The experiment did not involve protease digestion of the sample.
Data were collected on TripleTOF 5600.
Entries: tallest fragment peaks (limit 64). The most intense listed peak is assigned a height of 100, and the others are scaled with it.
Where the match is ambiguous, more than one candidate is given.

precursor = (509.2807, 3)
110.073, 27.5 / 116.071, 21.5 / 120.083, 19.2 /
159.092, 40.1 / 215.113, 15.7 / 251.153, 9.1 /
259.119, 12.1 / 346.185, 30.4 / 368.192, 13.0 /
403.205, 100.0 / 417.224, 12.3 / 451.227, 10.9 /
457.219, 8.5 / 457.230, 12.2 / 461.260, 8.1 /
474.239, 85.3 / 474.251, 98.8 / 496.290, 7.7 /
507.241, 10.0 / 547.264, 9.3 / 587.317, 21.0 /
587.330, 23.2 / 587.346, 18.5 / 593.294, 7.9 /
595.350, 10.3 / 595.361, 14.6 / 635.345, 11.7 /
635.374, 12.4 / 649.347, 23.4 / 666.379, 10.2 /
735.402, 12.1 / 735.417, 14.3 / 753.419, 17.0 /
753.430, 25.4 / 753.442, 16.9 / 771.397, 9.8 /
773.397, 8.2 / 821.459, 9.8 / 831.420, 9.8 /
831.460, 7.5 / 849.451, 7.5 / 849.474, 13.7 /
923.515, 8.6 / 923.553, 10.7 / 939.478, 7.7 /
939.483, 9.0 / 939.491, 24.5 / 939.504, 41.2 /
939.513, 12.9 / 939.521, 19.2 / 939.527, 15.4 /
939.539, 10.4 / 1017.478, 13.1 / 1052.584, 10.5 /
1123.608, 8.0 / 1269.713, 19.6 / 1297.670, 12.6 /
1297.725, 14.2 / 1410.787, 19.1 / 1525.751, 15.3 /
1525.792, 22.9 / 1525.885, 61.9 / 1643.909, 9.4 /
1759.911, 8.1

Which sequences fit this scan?
KPQAAVASWLAGGGRG
How sure: 99%

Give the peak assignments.
* 159.09 = imm W
* 215.11 = y2-17
* 346.19 = y4
* 368.19 = int(PQAA)
* 403.21 = y5
* 457.22 = y6-17
* 457.23 = y10-18(2+)
* 461.26 = b9-18(2+)
* 474.24 = y6
* 496.29 = b5
* 587.33 = y7
* 595.36 = b6
* 649.35 = b7-17
* 666.38 = b7
* 735.42 = b8-18
* 753.43 = b8
* 773.40 = y8
* 939.50 = b9
* 1052.58 = b10
* 1123.61 = b11

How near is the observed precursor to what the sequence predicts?
Since the calculated m/z is 509.2793, the error works out to +2.7 ppm.

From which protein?
Glucoside xylosyltransferase 1 (GXYLT1, Q4G148), residues 40 to 55.